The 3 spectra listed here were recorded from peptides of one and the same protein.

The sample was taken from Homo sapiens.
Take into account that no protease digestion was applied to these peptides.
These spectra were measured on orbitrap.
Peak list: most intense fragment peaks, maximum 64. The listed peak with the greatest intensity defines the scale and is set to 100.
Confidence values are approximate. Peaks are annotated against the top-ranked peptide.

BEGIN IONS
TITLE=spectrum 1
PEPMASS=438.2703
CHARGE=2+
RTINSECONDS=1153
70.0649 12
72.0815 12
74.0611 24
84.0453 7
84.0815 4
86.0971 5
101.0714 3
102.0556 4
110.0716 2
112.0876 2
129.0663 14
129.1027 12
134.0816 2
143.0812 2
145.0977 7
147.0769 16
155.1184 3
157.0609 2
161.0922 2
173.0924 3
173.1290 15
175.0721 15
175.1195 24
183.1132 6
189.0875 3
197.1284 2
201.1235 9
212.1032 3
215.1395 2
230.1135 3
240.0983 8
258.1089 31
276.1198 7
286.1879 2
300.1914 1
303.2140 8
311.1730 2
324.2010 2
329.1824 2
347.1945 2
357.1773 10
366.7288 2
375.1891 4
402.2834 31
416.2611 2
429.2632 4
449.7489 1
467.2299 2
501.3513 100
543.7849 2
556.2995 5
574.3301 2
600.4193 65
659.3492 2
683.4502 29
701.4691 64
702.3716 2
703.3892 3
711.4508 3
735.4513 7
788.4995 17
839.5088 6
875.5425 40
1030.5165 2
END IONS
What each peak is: 72.0815 imm(V), 74.0611 imm(T), 84.0815 imm(K-NH3), 112.0876 imm(R-NH3), 147.0769 a2, 157.0609 b2-H2O, 161.0922 internal ST-CO, 173.1290 internal TV-CO, 175.0721 b2, 175.1195 y1, 183.1132 internal TV-H2O, 189.0875 internal ST, 201.1235 internal TV, 258.1089 b3-H2O, 276.1198 b3, 286.1879 y2-NH3, 300.1914 internal TVV, 303.2140 y2, 347.1945 a4, 357.1773 b4-H2O, 375.1891 b4, 402.2834 y3, 429.2632 p-H2O²⁺, 501.3513 y4, 600.4193 y5, 701.4691 y6, 788.4995 y7
Peptide matches:
1) SSTVVVKR, probability 99%

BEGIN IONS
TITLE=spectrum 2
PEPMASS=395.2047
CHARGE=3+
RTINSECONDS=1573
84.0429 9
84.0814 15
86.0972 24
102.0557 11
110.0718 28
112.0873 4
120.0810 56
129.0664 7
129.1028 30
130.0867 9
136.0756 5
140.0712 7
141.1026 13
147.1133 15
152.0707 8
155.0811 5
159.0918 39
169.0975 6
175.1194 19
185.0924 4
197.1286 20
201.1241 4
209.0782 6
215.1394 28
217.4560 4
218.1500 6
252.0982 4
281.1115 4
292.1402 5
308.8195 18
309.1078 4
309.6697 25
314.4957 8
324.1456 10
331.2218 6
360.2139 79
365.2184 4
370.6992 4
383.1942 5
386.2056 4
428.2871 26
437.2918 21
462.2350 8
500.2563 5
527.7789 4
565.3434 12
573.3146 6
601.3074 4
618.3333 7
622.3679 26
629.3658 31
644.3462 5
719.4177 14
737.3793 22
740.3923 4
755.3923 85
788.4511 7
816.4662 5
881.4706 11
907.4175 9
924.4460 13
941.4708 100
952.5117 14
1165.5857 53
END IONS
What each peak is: 86.0972 imm(L/I), 102.0557 a1, 110.0718 imm(H), 112.0873 imm(R-NH3), 159.0918 imm(W), 175.1194 y1, 215.1394 a2, 309.6697 y5²⁺, 314.4957 y7³⁺, 324.1456 internal WH, 331.2218 y2, 462.2350 y7-H2O²⁺, 500.2563 y4-NH3, 527.7789 y8²⁺, 601.3074 y5-NH3, 618.3333 y5, 737.3793 y6-H2O, 755.3923 y6, 924.4460 y7-NH3, 941.4708 y7
Peptide matches:
1) EIWHTGERR, probability 99%

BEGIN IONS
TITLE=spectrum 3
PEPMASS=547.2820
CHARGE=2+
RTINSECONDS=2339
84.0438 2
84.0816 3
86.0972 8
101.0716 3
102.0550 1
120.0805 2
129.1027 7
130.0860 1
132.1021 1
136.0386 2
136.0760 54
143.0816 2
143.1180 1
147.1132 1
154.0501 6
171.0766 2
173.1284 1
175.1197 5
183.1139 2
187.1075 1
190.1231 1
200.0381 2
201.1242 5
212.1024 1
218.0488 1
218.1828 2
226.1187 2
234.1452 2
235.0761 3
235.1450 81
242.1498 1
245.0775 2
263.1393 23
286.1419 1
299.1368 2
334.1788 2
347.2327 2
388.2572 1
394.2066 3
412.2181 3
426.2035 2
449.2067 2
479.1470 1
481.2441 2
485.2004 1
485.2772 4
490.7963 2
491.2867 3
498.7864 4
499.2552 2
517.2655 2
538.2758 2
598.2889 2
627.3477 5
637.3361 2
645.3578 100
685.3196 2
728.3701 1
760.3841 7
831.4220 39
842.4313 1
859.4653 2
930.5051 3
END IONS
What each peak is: 84.0816 imm(K-NH3), 86.0972 imm(L/I), 129.1027 y1-H2O, 130.0860 y1-NH3, 136.0760 imm(Y), 147.1132 y1, 173.1284 internal SL-CO, 183.1139 internal SL-H2O, 201.1242 internal SL, 212.1024 internal PGG, 234.1452 y2, 235.1450 a2, 263.1393 b2, 286.1419 internal VAD, 299.1368 internal PGGS, 334.1788 b3, 347.2327 y3, 412.2181 internal PGGSL, 449.2067 b4, 491.2867 y5, 499.2552 internal PGGSLS, 538.2758 p-H2O²⁺, 627.3477 y7-H2O, 645.3578 y7, 760.3841 y8, 831.4220 y9, 930.5051 y10
Peptide matches:
1) YVADPGGSLSK, probability 99%

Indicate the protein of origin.
Zinc finger and BTB domain-containing protein 38 (ZBTB38, Q8NAP3).

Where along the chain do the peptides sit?
SSTVVVKR (93-100), EIWHTGERR (507-515), YVADPGGSLSK (794-804).

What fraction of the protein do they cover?
Coverage: 28 of 1195 residues, 2%.